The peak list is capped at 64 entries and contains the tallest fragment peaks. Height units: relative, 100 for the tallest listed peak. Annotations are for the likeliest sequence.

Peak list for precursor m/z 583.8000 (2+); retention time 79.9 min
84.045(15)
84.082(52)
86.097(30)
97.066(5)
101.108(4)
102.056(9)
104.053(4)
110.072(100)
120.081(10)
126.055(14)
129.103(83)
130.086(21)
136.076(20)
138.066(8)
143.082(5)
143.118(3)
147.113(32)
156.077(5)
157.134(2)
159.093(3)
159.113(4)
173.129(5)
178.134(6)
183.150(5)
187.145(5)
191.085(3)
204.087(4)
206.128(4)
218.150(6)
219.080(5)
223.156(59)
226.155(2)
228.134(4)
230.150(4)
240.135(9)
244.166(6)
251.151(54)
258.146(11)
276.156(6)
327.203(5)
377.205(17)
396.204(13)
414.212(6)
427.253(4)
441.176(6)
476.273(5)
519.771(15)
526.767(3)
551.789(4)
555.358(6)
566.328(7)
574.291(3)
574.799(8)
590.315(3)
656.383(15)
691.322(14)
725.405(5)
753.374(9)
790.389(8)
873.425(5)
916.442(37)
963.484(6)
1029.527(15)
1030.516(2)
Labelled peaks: 147.11 is y1 +K, 276.16 is y2 +E, 377.21 is y3 +T, 476.27 is y4 +V, 590.32 is y5 +N, 753.37 is y6 +Y, 916.44 is y7 +Y, 1029.53 is y8 +L, 251.15 is b2 +HL, 414.21 is b3 +Y, 691.32 is b5 +YN, 790.39 is b6 +V, 129.10 is y1-H2O, 130.09 is y1-NH3, 258.15 is y2-H2O, 396.20 is b3-H2O, 873.43 is b7-H2O, 223.16 is a2, 441.18 is internal-YYN, 84.05 is immonium E-H2O, 84.08 is immonium K-NH3, 86.10 is immonium L/I, 101.11 is immonium K, 102.06 is immonium E, 110.07 is immonium H, 136.08 is immonium Y
Call: HLYYNVTEK (prob. 0.99)
Formula: C54H79N13O16; Calculated monoisotopic mass: 1165.5768 Da; Precursor error: +7.4 ppm; Backbone bonds with an ion: 8 of 8; From protein: Prolyl 3-hydroxylase 1 (P3H1, Q32P28); Location: 536-544; Measured neutral mass: 1165.585 Da; Order taken from the database: none

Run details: Sample source (organism): Homo sapiens. Sample conditions: material: glioblastoma cell line cells. The data were collected using HCD fragmentation.